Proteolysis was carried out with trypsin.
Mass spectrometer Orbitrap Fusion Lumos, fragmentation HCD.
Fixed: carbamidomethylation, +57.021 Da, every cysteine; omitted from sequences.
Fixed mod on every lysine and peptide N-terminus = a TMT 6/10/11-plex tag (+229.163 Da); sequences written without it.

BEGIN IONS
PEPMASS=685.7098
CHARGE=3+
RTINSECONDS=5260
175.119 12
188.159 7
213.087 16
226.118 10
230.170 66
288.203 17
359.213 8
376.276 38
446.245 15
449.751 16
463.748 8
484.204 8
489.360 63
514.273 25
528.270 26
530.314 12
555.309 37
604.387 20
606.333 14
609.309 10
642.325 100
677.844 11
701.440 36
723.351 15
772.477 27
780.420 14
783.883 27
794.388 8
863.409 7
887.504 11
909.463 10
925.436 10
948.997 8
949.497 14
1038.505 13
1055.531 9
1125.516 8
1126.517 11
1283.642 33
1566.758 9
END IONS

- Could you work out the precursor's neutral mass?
  2054.108 Da; that is (m/z − 1.00728) times 3.

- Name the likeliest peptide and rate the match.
  EGRPQEEIDAPDLK, firm

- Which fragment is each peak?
  b9(2+) (642.33), intact tag (230.17), y2 (489.36), y1 (376.28), b3-17 (555.31), y4 (701.44), b9 (1283.64), y5 (772.48), b12(2+) (783.88), b7(2+) (528.27), y3 (604.39), internal PD (213.09), b5-17 (780.42), b7-17 (1038.51), b10(2+) (677.84), y6 (887.50), b6-17 (909.46), internal PQ (226.12), b12 (1566.76), b7 (1055.53), b1 (359.21), b6(2+) (463.75), internal PQEE (484.20)

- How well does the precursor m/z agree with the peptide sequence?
  The m/z should be 685.7089 in theory, so the error is +1.3 ppm.

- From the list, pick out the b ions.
  b1, b6, b7, b9, b10 and b12.